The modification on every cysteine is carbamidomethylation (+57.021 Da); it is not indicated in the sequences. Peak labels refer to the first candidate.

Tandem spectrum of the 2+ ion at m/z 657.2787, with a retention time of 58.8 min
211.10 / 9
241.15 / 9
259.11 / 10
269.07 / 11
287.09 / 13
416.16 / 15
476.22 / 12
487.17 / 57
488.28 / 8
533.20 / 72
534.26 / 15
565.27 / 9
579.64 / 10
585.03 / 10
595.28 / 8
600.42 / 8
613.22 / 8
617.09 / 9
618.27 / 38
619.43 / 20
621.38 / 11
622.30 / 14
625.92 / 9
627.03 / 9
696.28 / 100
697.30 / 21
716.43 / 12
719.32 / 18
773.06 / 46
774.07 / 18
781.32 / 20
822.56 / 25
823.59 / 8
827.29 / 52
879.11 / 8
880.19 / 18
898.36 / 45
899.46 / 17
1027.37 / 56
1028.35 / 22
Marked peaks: 476.22 y4; 533.20 y5 +G; 696.28 y6 +Y; 827.29 y7 +M; 898.36 y8 +A; 1027.37 y9 +E; 579.64 y10^2 +M; 287.09 b2 +(+42.01)-LM; 416.16 b3 +E; 487.17 b4 +A; 618.27 b5 +M; 781.32 b6 +Y; 269.07 b2-H2O; 259.11 a2; 488.28 b4 13C; 534.26 y5 13C; 697.30 y6 13C; 899.46 y8 13C; 1028.35 y9 13C
Candidate peptides: {"(+42.01)-LMEAMYGDEGR": "fairly confident"}
Precursor error: +0.1 ppm; Backbone bonds with an ion: 7 of 10; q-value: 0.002; Neutral mass: 1312.543 Da; Residues whose order the peaks leave open: D8-R11

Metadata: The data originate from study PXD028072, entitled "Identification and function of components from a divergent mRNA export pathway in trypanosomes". Species: Trypanosoma cruzi Dm28c. Affinity-purified proteins were run into 4–12% NuPAGE gel, silver-stained, excised and digested in-gel with trypsin; peptides were analysed by nano LC-MS/MS on C18 with an Orbitrap (data-dependent CID). Experimental condition: strain: Dm28c; genotype: wild type. The digest was prepared with trypsin. The measurements were made on LTQ Orbitrap XL ETD. MS2 resolution: low (0.5 m/z tolerance).